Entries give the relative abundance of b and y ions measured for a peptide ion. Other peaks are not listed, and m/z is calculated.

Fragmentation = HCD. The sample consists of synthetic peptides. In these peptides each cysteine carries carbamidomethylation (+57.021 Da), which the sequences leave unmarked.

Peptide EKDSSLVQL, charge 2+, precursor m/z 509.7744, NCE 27
BEGIN PEAKS
[132.1019,815] = y1
[258.1448,66] = b2
[260.1605,973] = y2
[330.6636,66] = b6²⁺
[359.2289,184] = y3
[373.1718,79] = b3
[380.1978,145] = b7²⁺
[444.2271,66] = b8²⁺
[460.2038,66] = b4
[547.2358,105] = b5
[660.3199,973] = b6
[759.3883,999] = b7
[887.4469,408] = b8
[889.4989,26] = y8
END PEAKS

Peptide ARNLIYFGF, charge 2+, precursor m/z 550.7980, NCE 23
BEGIN PEAKS
[166.0863,789] = y1
[223.1077,849] = y2
[284.6819,30] = b5²⁺
[366.2136,70] = b6²⁺
[370.1761,440] = y3
[439.7478,40] = b7²⁺
[455.2725,90] = b4
[468.2585,140] = b8²⁺
[533.2394,350] = y4
[568.3566,739] = b5
[646.3235,40] = y5
[731.4199,919] = b6
[878.4883,999] = b7
[935.5098,639] = b8
END PEAKS

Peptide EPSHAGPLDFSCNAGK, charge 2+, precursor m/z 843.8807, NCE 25
BEGIN PEAKS
[451.1936,166] = b4
[522.2307,333] = b5
[687.3170,666] = y13²⁺
[730.8330,666] = y14²⁺
[779.3594,833] = y15²⁺
[783.3454,500] = y7
[904.4159,166] = b9
[1108.5092,333] = y10
[1165.5306,999] = y11
[1236.5677,666] = y12
END PEAKS

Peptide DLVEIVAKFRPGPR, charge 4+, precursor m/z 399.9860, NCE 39
BEGIN PEAKS
[175.1190,999] = y1
[229.1183,370] = b2
[272.1717,81] = y2
[310.1874,32] = y8³⁺
[343.2102,32] = y9³⁺
[365.2114,113] = y6²⁺
[426.2459,274] = y4
[429.2589,161] = y7²⁺
[464.7774,612] = y8²⁺
[514.3116,677] = y9²⁺
[570.8536,451] = y10²⁺
[635.3749,338] = y11²⁺
[928.5475,48] = y8
END PEAKS

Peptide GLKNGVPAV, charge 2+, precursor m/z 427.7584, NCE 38
BEGIN PEAKS
[118.0863,599] = y1
[171.1128,100] = b2
[189.1234,360] = y2
[286.1761,999] = y3
[299.2078,100] = b3
[333.7003,10] = b7²⁺
[385.2445,10] = y4
[413.2507,160] = b4
[442.2660,20] = y5
[470.2722,290] = b5
[569.3406,559] = b6
[684.4039,30] = y7
[737.4304,20] = b8
END PEAKS

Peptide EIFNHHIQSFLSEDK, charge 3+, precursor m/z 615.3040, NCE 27
BEGIN PEAKS
[147.1128,147] = y1
[243.1339,147] = b2
[262.1397,294] = y2
[389.6852,29] = b6²⁺
[446.2272,29] = b7²⁺
[478.2144,147] = y4
[510.2565,88] = b8²⁺
[533.7744,59] = y9²⁺
[553.7725,29] = b9²⁺
[591.2985,118] = y5
[602.3038,118] = y10²⁺
[627.3067,59] = b10²⁺
[670.8333,264] = y11²⁺
[683.8488,59] = b11²⁺
[727.8548,206] = y12²⁺
[738.3668,88] = y6
[778.3631,118] = b6
[791.8860,29] = b13²⁺
[801.3890,999] = y13²⁺
[825.3989,323] = y7
[849.3995,59] = b14²⁺
[857.9310,59] = y14²⁺
[891.4471,59] = b7
[953.4575,176] = y8
[1066.5415,59] = y9
[1203.6005,59] = y10
END PEAKS